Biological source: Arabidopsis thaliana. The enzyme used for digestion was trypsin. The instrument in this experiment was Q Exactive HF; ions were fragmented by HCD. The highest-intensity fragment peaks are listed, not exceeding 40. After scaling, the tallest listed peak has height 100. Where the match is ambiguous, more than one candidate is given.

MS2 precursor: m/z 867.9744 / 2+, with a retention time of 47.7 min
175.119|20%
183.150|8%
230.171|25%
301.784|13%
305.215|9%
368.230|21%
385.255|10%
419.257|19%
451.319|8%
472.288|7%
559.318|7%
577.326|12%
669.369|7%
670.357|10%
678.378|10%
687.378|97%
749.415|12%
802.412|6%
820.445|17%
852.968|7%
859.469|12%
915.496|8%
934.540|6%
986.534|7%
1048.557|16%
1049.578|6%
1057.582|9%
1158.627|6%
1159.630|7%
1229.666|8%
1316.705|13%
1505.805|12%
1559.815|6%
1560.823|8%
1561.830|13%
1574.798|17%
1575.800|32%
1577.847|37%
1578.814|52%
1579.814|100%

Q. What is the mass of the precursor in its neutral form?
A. It is 1733.934 Da, since (m/z − 1.00728) × 2 gives that value.

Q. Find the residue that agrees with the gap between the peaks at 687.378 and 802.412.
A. A gap of 115.034 fits aspartate (D), residue mass 115.027.

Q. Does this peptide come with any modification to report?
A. Yes. On the peptide: a TMTpro tag on the N-terminus.

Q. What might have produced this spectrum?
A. (tmtpro)-NSATAALDQSSPLR
Confidence: 90%
Alternative assignments: -

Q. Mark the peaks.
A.
175.119 → y1
385.255 → y3
472.288 → y4
559.318 → y5
687.378 → y6
802.412 → y7
915.496 → y8
986.534 → y9
1057.582 → y10
1158.627 → y11
1229.666 → y12
1316.705 → y13
419.257 → b1
577.326 → b3
678.378 → b4
749.415 → b5
820.445 → b6
1048.557 → b8
1560.823 → b13
368.230 → y3-NH3
669.369 → y6-H2O
670.357 → y6-NH3
859.469 → p-NH3²⁺
305.215 → intact tag
1159.630 → y11 13C
1561.830 → b13 13C

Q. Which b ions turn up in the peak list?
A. b1, b3, b4, b5, b6, b8 and b13.

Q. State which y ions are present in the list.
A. y1, y3, y4, y5, y6, y7, y8, y9, y10, y11, y12 and y13.